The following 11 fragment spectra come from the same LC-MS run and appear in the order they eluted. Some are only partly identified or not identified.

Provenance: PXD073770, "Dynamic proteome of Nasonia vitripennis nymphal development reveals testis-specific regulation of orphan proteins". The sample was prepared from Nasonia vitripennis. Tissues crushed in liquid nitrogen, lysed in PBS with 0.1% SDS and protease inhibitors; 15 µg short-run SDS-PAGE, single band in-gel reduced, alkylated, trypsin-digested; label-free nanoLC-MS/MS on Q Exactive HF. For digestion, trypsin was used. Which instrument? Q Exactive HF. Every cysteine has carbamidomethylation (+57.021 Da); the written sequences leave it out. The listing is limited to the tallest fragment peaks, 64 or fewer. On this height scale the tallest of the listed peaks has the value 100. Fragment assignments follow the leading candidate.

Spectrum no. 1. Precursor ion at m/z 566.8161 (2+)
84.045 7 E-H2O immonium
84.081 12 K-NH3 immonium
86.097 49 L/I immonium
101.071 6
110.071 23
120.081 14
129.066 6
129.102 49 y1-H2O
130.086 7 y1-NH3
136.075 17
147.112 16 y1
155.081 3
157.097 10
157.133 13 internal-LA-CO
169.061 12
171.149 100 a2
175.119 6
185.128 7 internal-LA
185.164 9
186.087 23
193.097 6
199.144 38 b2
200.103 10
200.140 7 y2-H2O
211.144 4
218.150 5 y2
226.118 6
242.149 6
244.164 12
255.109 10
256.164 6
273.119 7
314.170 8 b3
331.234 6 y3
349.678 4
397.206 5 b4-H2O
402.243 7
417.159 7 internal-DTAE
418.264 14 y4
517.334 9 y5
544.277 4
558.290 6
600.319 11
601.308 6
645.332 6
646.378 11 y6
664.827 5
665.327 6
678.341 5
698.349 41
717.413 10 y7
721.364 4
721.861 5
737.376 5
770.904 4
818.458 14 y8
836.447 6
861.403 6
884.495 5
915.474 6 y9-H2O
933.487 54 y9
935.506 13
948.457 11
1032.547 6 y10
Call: VVDTAEVSLAK isolated at M+1, 0.99

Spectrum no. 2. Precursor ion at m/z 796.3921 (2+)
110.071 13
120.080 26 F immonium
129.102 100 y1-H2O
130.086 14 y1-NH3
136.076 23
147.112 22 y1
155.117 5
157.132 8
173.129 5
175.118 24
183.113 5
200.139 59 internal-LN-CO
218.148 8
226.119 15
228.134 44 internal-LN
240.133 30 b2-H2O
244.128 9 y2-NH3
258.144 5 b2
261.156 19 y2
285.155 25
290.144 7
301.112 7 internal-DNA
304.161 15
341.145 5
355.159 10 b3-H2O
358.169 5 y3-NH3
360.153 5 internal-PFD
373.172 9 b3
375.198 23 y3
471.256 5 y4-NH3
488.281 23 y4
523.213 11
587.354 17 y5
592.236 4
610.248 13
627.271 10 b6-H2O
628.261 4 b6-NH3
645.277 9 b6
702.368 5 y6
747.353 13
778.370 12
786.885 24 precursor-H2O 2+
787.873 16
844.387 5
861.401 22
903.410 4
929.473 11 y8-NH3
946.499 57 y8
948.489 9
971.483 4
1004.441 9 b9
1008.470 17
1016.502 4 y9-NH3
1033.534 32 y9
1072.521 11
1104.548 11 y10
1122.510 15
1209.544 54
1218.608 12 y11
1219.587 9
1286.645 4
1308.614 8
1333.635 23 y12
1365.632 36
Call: EKDNASPFDVLNNK isolated at M+1, 0.99

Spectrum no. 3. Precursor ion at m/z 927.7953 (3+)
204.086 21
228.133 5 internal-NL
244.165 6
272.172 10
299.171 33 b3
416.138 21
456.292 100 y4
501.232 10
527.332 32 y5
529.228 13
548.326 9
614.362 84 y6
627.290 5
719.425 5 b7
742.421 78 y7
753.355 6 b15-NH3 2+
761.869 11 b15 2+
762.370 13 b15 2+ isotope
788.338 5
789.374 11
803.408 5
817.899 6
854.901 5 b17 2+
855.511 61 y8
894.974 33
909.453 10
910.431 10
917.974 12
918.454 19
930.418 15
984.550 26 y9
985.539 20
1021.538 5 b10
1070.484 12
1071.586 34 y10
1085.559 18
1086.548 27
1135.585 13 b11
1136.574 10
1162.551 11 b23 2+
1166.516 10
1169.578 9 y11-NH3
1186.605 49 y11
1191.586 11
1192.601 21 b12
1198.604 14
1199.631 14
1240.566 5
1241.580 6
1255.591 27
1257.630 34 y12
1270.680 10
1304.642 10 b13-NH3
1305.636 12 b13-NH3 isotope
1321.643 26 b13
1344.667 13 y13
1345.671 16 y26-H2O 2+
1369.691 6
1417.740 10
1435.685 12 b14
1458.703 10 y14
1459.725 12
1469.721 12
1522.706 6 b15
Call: ANLLGLHTSNNGENSADSELQSAPLAR isolated at M+2, 0.99

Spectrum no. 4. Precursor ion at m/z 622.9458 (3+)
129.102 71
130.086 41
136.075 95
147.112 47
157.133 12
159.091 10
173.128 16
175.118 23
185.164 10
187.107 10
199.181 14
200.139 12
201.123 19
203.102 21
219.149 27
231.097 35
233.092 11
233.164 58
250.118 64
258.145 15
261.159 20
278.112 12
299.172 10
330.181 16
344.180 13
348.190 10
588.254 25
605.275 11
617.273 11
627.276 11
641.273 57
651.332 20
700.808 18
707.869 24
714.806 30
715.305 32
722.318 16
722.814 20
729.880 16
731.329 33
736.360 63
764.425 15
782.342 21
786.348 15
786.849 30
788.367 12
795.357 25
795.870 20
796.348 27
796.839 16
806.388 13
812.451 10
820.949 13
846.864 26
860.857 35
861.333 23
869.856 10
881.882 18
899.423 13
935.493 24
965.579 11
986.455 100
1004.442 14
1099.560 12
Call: not identified

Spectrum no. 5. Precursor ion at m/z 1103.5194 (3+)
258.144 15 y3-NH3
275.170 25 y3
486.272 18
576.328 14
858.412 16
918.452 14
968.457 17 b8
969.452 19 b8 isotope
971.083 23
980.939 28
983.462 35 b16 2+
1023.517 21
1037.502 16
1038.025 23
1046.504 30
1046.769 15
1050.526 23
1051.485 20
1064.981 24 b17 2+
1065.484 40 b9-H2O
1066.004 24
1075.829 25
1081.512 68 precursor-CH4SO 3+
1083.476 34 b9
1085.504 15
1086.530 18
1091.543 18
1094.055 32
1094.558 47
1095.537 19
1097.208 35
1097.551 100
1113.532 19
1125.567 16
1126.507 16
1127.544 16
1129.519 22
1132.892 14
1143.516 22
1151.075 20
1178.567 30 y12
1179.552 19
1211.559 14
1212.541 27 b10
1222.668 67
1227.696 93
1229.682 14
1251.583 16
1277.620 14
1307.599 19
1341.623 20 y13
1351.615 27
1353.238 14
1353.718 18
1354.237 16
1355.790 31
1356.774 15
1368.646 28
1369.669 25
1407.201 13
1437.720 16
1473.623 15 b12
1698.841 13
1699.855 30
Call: SIYGDRFEDENFKLNHYGAGWLSM[+15.9949]ANAGK isolated at M+2, 0.65; or SIYGDRFEDENFKLNHYGAGW[+15.9949]LSMANAGK isolated at M+2, 0.10
The site of the modification is ambiguous.

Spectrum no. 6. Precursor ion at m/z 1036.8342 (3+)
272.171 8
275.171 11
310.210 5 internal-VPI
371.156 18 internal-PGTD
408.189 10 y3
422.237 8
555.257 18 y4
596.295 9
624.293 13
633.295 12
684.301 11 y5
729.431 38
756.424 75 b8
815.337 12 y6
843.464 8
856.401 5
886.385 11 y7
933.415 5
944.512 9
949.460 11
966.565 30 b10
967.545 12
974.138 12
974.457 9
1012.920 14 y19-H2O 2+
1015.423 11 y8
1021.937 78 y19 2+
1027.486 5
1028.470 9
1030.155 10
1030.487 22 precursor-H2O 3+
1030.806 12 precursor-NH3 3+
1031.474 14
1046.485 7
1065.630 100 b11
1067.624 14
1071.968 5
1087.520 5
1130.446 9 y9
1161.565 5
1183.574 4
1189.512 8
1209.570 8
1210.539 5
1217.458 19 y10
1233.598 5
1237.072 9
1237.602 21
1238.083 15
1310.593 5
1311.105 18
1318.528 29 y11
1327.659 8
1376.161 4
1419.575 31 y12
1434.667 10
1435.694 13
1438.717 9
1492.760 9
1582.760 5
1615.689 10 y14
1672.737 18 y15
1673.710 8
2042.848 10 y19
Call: KAAIESGVPIVPGTDGPVTTSDEAMEFCTK isolated at M+1, 0.99

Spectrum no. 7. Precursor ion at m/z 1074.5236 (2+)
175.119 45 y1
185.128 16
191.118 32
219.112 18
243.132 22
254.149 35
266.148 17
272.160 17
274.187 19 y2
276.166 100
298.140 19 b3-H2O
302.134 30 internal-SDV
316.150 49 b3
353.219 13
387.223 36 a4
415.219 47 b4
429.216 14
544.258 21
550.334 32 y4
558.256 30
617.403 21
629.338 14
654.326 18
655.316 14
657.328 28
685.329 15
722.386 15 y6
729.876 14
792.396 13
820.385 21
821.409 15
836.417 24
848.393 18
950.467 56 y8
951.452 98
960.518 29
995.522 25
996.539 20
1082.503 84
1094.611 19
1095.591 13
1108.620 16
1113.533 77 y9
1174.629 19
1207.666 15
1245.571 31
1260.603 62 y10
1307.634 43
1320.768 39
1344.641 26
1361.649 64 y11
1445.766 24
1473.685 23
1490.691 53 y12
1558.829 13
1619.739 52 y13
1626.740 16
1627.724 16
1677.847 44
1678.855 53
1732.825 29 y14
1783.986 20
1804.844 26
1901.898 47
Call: ISDVLEETFYNNGDYIVR isolated at M+1, 0.99

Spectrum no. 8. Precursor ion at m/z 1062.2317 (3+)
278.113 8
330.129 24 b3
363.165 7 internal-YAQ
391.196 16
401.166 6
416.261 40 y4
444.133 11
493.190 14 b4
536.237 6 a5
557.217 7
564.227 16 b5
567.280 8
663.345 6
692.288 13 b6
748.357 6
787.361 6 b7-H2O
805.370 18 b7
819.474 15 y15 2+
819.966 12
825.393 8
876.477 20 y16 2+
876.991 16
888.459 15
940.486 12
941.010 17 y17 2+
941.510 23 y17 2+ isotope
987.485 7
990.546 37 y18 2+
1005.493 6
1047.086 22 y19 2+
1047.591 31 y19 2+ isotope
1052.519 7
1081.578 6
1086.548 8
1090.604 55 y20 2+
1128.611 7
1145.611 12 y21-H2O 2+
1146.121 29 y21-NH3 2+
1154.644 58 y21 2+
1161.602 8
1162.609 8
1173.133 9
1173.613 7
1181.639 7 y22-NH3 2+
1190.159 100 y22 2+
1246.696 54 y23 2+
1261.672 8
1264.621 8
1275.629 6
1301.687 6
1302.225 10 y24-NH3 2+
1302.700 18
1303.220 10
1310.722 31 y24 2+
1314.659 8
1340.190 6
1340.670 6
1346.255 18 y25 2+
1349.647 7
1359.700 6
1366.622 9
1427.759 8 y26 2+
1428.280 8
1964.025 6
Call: AEEYAQLAQSIVENPLLNGETIRLDGALR isolated at M+1, 0.90

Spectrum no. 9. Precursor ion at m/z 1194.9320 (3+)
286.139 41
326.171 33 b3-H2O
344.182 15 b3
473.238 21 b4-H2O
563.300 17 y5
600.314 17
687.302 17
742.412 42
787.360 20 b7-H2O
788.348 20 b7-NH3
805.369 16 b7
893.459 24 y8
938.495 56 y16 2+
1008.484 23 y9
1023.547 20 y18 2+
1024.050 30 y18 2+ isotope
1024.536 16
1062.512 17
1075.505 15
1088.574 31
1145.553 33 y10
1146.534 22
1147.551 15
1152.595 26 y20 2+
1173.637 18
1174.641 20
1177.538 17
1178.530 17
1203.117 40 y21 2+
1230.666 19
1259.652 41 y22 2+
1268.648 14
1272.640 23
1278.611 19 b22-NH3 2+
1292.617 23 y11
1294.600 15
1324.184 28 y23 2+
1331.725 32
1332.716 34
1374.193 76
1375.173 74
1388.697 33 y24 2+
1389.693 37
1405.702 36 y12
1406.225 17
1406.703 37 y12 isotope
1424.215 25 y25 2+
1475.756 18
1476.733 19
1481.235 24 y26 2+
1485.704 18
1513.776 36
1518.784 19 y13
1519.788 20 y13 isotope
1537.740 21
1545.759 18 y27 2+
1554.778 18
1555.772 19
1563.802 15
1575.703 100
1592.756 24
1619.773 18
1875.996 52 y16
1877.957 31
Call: EITFENAEELTEEGLPFLILFHDSKDTESVK isolated at M+2, 0.99

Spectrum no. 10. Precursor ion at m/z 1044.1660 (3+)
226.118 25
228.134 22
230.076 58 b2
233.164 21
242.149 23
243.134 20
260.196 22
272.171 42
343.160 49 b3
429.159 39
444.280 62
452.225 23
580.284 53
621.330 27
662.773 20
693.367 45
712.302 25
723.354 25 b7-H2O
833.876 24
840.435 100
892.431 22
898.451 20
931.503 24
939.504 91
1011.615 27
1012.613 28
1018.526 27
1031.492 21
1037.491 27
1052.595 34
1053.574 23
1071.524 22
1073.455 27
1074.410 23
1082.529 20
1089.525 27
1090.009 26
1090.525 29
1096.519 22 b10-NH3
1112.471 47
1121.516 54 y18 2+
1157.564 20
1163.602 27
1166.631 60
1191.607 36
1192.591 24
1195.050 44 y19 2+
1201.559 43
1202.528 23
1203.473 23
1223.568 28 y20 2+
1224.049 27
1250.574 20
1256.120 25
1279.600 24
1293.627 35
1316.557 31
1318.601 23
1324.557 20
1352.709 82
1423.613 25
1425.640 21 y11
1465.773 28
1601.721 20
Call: DNLVELGFPQFTVEDFHDTFM[+15.9949]EVIDR isolated at M+1, 0.60

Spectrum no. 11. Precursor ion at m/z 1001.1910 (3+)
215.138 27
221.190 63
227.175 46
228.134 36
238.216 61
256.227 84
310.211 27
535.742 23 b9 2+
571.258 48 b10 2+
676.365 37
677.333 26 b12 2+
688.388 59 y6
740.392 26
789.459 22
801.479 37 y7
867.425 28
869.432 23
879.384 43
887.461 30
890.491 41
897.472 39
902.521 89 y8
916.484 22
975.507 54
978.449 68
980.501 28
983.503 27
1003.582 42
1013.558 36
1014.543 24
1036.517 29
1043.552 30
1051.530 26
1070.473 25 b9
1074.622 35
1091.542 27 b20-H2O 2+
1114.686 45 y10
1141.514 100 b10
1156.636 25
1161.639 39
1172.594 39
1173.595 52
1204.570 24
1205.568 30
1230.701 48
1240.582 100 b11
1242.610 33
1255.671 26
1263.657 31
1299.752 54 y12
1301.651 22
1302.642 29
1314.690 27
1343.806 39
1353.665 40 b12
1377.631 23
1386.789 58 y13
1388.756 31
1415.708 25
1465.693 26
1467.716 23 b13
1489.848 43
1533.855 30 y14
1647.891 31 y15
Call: YVPHDDITEAVINFSGQIVTIADEIIK isolated at M+1, 0.90